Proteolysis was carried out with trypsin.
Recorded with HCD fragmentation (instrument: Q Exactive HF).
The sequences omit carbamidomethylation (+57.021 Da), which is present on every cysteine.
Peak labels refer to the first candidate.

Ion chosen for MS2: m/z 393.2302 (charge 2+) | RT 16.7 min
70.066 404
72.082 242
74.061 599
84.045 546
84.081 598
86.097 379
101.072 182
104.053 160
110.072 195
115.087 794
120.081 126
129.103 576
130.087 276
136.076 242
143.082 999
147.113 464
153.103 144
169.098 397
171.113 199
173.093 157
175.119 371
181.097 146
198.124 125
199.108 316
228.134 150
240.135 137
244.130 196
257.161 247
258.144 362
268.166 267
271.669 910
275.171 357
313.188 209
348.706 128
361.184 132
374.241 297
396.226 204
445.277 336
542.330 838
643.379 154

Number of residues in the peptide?
The peptide is 8 residues long.

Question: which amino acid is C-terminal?
Lysine (K).

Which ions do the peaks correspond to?
y1 +K (147.113), y2 +Q (275.171), y3 +V (374.241), y4 +A (445.277), y5 +P (542.330), y5 2+ (271.669), y6 +T (643.379), b2 +AA (143.082), b3 +T (244.130), y1-H2O (129.103), y1-NH3 (130.087), y2-H2O (257.161), y2-NH3 (258.144), y6-H2O 2+ (313.188), y7-H2O 2+ (348.706), a2 (115.087), PA internal (169.098), AV internal (171.113), AT internal (173.093), TP-H2O internal (181.097), TP internal (199.108), VQ internal (228.134), PAV internal (268.166), PAVQ internal (396.226), imm(P) (70.066), imm(V) (72.082), imm(T) (74.061), imm(Q-NH3) (84.045), imm(K-NH3) (84.081), imm(Q) (101.072)

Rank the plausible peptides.
AATPAVQK
Match probability: 99%

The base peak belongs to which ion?
Peak at m/z 143.082, assigned b2: the first 2 residues (AA), charge 1+.

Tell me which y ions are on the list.
y1, y2, y3, y4, y5 and y6.